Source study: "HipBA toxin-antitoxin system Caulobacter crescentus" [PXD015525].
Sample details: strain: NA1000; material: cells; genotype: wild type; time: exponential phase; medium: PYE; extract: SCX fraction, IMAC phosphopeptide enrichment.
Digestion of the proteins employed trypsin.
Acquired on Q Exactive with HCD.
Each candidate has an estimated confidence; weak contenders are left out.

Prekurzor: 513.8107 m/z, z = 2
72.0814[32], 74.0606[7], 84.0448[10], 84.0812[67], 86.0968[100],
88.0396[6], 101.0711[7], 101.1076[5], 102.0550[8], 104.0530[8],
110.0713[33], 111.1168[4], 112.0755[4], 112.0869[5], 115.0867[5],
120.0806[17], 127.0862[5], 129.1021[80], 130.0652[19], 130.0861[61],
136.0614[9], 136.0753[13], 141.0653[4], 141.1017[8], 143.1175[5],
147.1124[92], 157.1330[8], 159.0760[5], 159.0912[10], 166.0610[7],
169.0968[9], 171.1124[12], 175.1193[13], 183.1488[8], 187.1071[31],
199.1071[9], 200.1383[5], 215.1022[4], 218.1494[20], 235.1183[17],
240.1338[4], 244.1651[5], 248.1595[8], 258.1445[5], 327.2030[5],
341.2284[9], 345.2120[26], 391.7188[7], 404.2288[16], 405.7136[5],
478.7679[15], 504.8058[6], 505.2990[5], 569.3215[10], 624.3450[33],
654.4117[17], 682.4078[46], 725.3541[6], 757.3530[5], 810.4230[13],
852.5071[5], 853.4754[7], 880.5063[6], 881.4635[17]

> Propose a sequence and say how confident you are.
ALRPMLPTK
Probability: 99%

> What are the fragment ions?
- imm. T, 74.0606
- imm. K-NH3, 84.0812
- imm. L/I, 86.0968
- imm. K, 101.1076
- imm. M, 104.0530
- imm. R-NH3, 112.0869
- y1-H2O, 129.1021
- y1-NH3, 130.0861
- y1, 147.1124
- a2, 157.1330
- y2, 248.1595
- y3-H2O, 327.2030
- b3, 341.2284
- y3, 345.2120
- precursor-H2O++, 504.8058
- precursor-NH3++, 505.2990
- b5, 569.3215
- a6, 654.4117
- b6, 682.4078
- a8, 852.5071
- b8, 880.5063
Looks chimeric with: APARLDWAK/2 at m/z 514.29, with b2 169.0968, y2 218.1494, b3 240.1338, y3 404.2288, b6 624.3450, b7 810.4230, b8 881.4635